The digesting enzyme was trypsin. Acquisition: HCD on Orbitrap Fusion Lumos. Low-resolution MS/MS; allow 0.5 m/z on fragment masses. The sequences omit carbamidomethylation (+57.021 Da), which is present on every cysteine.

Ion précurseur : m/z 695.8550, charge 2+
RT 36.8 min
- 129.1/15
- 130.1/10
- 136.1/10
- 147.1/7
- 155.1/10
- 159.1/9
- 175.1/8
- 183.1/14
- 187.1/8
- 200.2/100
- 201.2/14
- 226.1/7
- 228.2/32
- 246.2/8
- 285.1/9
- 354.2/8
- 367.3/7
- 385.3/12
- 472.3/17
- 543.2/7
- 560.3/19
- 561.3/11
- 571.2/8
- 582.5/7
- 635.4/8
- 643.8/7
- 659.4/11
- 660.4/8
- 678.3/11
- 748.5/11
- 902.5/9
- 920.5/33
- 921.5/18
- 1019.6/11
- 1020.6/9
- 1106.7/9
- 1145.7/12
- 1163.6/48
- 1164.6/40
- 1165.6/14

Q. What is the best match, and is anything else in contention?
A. NIGSVGDLYSHTK
Certainty: 0.99

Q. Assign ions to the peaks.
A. y1-18 = 129.1; imm Y = 136.1; y1 = 147.1; a2 = 200.2; b2 = 228.2; b3 = 285.1; b4-18 = 354.2; y3-18 = 367.3; y3 = 385.3; y4 = 472.3; y11^2+ = 582.5; y5 = 635.4; y6 = 748.5; b9-17 or y8-18 = 902.5; y8 = 920.5; y8 iso1 = 921.5; y9 = 1019.6; y10 = 1106.7; y11-18 = 1145.7; y11 = 1163.6; y11 iso1 = 1164.6

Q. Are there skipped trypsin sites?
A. None present.

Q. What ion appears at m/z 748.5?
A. The ion y6 gives the peak at m/z 748.5; it corresponds to the last 6 residues (LYSHTK), charge 1+.

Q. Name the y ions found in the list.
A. y1, y3, y4, y5, y6, y8, y9, y10 and y11.

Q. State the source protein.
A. Uncharacterized protein (Tb04.2H8.690, Q583Y4), residues 436 to 448.